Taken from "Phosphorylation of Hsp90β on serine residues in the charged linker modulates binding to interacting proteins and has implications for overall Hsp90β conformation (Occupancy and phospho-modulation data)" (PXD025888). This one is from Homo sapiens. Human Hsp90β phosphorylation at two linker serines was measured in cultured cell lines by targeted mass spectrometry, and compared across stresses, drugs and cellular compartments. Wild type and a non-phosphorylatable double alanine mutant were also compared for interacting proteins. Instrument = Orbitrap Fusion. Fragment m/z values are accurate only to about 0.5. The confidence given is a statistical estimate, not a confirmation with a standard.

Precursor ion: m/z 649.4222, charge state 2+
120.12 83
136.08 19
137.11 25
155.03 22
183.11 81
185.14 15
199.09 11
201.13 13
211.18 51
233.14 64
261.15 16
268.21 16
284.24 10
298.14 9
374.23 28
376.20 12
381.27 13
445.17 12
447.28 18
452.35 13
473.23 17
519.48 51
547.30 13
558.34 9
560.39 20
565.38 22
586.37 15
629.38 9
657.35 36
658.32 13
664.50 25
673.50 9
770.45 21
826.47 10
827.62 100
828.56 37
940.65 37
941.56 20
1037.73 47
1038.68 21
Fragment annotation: 120.12 is immonium F, 136.08 is immonium Y, 137.11 is y1-H2O, 155.03 is y1, 233.14 is a2, 261.15 is b2, 268.21 is y2, 381.27 is y3, 452.35 is y4, 519.48 is y9^2+, 565.38 is y5, 664.50 is y6, 827.62 is y7, 828.56 is y7 13C, 940.65 is y8, 941.56 is y8 13C, 1037.73 is y9, 1038.68 is y9 13C
First choice: LFPLYVLALLK[Label:13C(6)15N(2)]
Conf.: high, 99%
Formula: C61[13C]6H108N10[15N]2O13; Calculated monoisotopic mass: 1296.8301 Da; Bond coverage: 9 of 10; From protein: Protein transport protein Sec24B (SEC24B, O95487); Residues: 1073-1083; Precursor neutral mass: 1296.830 Da